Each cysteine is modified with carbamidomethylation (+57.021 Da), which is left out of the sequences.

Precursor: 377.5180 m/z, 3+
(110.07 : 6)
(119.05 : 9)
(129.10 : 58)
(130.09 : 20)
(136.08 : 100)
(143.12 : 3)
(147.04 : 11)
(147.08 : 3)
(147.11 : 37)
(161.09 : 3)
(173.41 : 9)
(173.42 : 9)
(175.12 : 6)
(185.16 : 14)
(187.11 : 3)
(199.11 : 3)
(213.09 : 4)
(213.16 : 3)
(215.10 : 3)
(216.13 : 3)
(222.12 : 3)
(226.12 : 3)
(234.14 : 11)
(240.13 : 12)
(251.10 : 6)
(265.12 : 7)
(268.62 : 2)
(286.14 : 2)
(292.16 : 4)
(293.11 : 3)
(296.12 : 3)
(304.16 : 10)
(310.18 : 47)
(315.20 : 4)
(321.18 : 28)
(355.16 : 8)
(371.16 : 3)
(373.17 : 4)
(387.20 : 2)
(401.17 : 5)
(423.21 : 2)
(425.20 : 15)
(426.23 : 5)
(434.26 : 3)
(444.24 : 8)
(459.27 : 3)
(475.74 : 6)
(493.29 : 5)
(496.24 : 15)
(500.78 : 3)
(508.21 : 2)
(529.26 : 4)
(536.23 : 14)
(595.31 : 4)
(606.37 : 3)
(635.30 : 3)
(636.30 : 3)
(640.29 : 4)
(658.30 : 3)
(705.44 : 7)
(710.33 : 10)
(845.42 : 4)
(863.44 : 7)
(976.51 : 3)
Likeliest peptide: YEKDVADYK - 99%
Calculated monoisotopic mass: 1129.5292 Da | Matched intensity: 60% | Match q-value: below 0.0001 | From protein: High mobility group protein B3 (HMGB3, O15347) | Protein positions: 153-161 | Organism: Homo sapiens | Order not shown by the fragments: Y1-E2
Fragment matches:
imm Y	136.08
y(1)-18	129.10
y(2)	310.18
y(1)	147.11
y(1)-17	130.09
y(3)	425.20
y(4)	496.24
b(4)	536.23
y(6)	710.33
int. EKD-18	355.16
a(2)	265.12
int. DVAD	401.17
int. EKD	373.17
y(5)	595.31
y(2)-18	292.16
b(2)	293.11
int. DV-28	187.11
int. DV	215.10
y(2)-17(2+)	147.08
b(5)	635.30
int. DVA	286.14
b(4)(2+)	268.62

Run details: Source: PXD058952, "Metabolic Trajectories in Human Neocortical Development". The origin of the sample is Homo sapiens. The sample was digested using trypsin. The measurements used Orbitrap Fusion as the mass spectrometer and HCD for fragmentation.